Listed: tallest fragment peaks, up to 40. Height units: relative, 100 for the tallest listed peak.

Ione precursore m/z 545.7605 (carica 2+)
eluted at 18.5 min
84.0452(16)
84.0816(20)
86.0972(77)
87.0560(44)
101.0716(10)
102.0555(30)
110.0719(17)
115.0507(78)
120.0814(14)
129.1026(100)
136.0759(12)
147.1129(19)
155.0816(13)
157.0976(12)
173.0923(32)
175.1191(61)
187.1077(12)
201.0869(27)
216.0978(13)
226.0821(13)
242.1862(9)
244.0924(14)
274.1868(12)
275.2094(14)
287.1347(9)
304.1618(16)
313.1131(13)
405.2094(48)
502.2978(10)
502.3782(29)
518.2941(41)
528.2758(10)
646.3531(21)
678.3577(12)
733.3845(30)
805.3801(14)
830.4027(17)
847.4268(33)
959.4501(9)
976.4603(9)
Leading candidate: [Carbamyl]-AENSQLTER
P(correct): 99%
Formula: C42H71N15O19
Calculated mass: 1089.5051 Da
Bond coverage: 8 of 8
Source protein: Ribosome-binding protein 1 (RRBP1, Q9P2E9)
Organism: Homo sapiens
Order not shown by the fragments: none
Labelled peaks:
84.0452  imm E-H2O
86.0972  imm L/I
87.0560  a1
101.0716  imm Q
102.0555  imm E
115.0507  b1
175.1191  y1
216.0978  a2
226.0821  b2-H2O
244.0924  b2
287.1347  y2-NH3
304.1618  y2
405.2094  y3
518.2941  y4
646.3531  y5
733.3845  y6
830.4027  y7-NH3
847.4268  y7
959.4501  y8-NH3

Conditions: The sample material stems from Homo sapiens. Sample conditions: material: lung tissue; clinical group: lung squamous cell carcinoma tumor; method: label-free LC-MS/MS, Q Exactive, basic reversed-phase fractionation; fraction: bRPLC fraction 07. Digestion enzyme: trypsin. Acquired with HCD fragmentation.